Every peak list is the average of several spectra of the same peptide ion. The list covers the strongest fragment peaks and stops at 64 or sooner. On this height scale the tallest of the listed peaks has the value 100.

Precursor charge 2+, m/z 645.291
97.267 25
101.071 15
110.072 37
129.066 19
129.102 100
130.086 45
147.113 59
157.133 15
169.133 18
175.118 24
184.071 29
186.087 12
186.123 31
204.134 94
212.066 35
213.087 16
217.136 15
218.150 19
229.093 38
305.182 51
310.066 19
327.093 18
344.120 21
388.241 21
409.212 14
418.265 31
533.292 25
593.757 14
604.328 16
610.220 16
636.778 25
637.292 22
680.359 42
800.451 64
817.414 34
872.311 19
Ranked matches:
#1 NNDEHFDLTGK | 99%
Chemical formula: C54H80N16O21 | Calculated mass: 1288.5684 Da | Share of listed intensity explained: 67% | From protein: Cell death peptidase (lit, P11072) | Protein positions: 91-101 | Organism: Escherichia coli | Order not fixed by the main ion series: none
Fragment matches: 110.072 (immonium H), 129.102 (y_1-H2O), 130.086 (y_1-NH3), 147.113 (y_1), 186.123 (y_2-H2O), 204.134 (y_2), 212.066 (b_2-NH3), 229.093 (b_2), 305.182 (y_3), 327.093 (b_3-NH3), 344.120 (b_3), 409.212 (y_7 2+), 418.265 (y_4), 533.292 (y_5), 610.220 (b_5), 636.778 (p-NH3 2+), 680.359 (y_6), 817.414 (y_7), 872.311 (b_7)

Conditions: The biological material was derived from Escherichia coli. Fragmentation = HCD.